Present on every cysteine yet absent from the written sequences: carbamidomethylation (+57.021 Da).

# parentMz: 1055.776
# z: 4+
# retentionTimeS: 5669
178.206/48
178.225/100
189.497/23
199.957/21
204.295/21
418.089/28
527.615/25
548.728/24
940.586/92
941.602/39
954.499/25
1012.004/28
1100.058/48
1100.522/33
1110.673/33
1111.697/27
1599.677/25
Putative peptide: CSEGSFLLTTFPRPVTVEPM(ox)DQLDDEEGLPEK(gg)LVIK
Probability correct: 55%
Also possible: CSEGSFLLTTFPRPVTVEPM(ox)DQLDDEEGLPEKLVIK(gg) - 5%
The fragments leave the site open.
Assignments (first sequence):
- 940.586: y7
- 1100.058: y18++
- 1110.673: y9

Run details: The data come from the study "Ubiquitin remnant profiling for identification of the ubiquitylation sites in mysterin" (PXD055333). Taxon: Homo sapiens. Conditions of this sample: strain: HEK293T; material: cells; extract: K-ε-GG ubiquitin remnant peptide enrichment. Peptides were produced with trypsin as the protease. Fragmentation: HCD; instrument: Orbitrap Fusion Lumos.